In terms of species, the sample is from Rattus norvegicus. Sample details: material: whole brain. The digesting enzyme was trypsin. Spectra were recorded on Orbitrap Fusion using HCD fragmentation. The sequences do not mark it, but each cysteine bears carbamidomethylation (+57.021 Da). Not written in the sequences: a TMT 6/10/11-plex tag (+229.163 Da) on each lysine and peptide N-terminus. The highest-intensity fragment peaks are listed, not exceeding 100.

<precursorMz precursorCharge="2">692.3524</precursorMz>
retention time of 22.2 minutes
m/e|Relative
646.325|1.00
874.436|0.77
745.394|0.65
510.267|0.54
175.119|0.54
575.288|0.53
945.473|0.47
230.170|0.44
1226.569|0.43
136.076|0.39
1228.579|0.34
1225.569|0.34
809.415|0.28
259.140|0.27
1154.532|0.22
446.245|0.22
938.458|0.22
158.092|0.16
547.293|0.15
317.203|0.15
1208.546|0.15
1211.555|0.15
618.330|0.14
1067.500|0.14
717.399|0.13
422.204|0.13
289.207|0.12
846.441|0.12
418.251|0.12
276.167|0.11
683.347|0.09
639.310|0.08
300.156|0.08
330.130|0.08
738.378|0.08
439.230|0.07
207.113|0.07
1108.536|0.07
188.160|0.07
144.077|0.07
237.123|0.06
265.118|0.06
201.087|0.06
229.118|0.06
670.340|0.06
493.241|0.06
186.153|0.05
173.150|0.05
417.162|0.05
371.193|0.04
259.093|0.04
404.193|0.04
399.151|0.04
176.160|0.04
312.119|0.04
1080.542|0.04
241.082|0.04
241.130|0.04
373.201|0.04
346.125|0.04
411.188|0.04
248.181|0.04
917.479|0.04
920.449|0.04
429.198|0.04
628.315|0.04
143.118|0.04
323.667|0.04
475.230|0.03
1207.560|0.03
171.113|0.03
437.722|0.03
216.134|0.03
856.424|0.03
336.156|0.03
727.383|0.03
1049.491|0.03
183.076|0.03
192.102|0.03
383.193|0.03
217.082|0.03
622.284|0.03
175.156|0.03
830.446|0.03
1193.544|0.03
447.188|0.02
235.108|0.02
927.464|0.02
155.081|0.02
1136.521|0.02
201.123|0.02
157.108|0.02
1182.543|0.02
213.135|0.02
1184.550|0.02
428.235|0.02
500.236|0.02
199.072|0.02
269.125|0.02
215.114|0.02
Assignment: SEEAVEAYTR 99%
Monoisotopic mass: 1382.6881 Da
Explained intensity: 77%
Bonds covered: 9 of 9
Species: Rattus norvegicus
Neutral mass: 1382.690 Da
Explained peaks:
- 136.08: imm Y
- 143.12: internal AV-CO
- 157.11: y(1)-H2O
- 158.09: y(1)-NH3
- 171.11: internal AV
- 175.12: y(1)
- 183.08: internal EA-H2O
- 201.09: internal EA
- 201.12: internal VE-CO
- 207.11: internal AY-CO
- 229.12: internal VE
- 230.17: cleaved tag
- 235.11: internal AY
- 237.12: internal YT-CO
- 241.08: internal EE-H2O
- 259.09: internal EE
- 259.14: y(2)-NH3
- 265.12: internal YT
- 276.17: y(2)
- 289.21: a(1)
- 300.16: internal EAV
- 312.12: internal EEA-H2O
- 317.20: b(1)
- 330.13: internal EEA
- 336.16: internal AYT
- 371.19: internal AVEA
- 418.25: a(2)
- 422.20: y(3)-NH3
- 428.24: b(2)-H2O
- 429.20: internal EEAV
- 439.23: y(3)
- 446.25: b(2)
- 493.24: y(4)-NH3
- 510.27: y(4)
- 547.29: a(3)
- 575.29: b(3)
- 618.33: a(4)
- 622.28: y(5)-NH3
- 628.32: b(4)-H2O
- 639.31: y(5)
- 646.33: b(4)
- 683.35: p-H2O++
- 717.40: a(5)
- 727.38: b(5)-H2O
- 738.38: y(6)
- 745.39: b(5)
- 809.42: y(7)
- 846.44: a(6)
- 856.42: b(6)-H2O
- 874.44: b(6)
- 917.48: a(7)
- 920.45: y(8)-H2O
- 927.46: b(7)-H2O
- 938.46: y(8)
- 945.47: b(7)
- 1049.49: y(9)-H2O
- 1067.50: y(9)
- 1080.54: a(8)
- 1108.54: b(8)